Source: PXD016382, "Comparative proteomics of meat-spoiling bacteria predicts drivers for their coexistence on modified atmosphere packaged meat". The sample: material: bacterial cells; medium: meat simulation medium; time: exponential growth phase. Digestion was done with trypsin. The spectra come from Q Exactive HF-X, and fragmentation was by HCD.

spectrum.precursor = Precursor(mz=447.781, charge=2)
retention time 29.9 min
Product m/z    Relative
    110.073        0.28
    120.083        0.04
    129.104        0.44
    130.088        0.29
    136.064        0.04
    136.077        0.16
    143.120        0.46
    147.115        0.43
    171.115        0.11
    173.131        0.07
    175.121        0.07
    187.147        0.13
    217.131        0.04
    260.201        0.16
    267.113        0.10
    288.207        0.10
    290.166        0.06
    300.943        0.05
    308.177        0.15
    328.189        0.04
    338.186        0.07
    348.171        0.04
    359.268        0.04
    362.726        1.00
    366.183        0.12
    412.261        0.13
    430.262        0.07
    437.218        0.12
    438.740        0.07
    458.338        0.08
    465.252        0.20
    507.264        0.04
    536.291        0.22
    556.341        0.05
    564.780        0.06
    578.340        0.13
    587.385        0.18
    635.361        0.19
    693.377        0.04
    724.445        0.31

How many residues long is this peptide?
8 amino acid residues.

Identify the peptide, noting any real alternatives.
AVHEVVLK - 0.99

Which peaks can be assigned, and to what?
110.07 = imm H, 129.10 = y1-18, 130.09 = y1-17, 143.12 = a2, 147.12 = y1, 171.12 = b2, 260.20 = y2, 267.11 = int HE, 290.17 = b3-18, 308.18 = b3, 328.19 = int EVV, 348.17 = int VHE-18, 359.27 = y3, 362.73 = y6^2, 366.18 = int VHE, 412.26 = y7^2, 437.22 = b4, 458.34 = y4, 465.25 = int VHEV, 536.29 = b5, 587.39 = y5, 635.36 = b6, 724.45 = y6

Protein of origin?
Large ribosomal subunit protein uL1 (rplA, A0A1D2KCY2, Brochothrix thermosphacta), residues 191 to 198.

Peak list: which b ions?
b2, b3, b4, b5 and b6.

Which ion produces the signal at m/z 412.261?
m/z 412.261 is labelled y7^2, which refers to the last 7 residues (VHEVVLK), charge 2+.